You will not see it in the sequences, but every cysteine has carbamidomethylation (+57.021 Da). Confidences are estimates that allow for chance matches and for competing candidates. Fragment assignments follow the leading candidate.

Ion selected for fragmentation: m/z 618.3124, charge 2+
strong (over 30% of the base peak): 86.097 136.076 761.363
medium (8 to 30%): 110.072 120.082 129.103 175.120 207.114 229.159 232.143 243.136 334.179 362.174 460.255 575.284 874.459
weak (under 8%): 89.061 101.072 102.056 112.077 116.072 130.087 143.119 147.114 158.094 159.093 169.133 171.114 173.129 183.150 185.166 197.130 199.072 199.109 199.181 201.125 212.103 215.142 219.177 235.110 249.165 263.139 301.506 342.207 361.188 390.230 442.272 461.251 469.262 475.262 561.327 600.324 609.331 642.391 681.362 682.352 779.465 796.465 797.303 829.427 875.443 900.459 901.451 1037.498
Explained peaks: 175.120 is y1 +R, 232.143 is y2 +G, 361.188 is y3 +E, 460.255 is y4 +V, 575.284 is y5 +D, 761.363 is y6 +W, 874.459 is y7 +L, 1037.498 is y8 +Y, 199.109 is b2 +(fo)-GI, 362.174 is b3 +Y, 475.262 is b4 +L, 875.443 is b7 +WDV, 158.094 is y1-17, 171.114 is a2, 334.179 is a3, 86.097 is Imm-L/I, 102.056 is Imm-E, 136.076 is Imm-Y, 159.093 is Imm-W
Candidates, best first:
* (fo)-GIYLWDVEGR, 85%
PTMs: formylation on the N-terminus | Bond coverage: 8 of 9 | From protein: Ornithine aminotransferase, mitochondrial (OAT, P04181) | Position in protein: 67-76 | Order not fixed by the main ion series: G1-I2

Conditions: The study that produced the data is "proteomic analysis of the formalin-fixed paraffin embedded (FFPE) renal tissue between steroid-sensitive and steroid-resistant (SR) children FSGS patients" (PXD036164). The biological material was derived from Homo sapiens. The sample: material: kidney biopsy, formalin-fixed paraffin-embedded; clinical group: focal segmental glomerulosclerosis (children). Peptides were generated by digestion with trypsin. MS2 spectra: HCD, acquired on Q Exactive HF.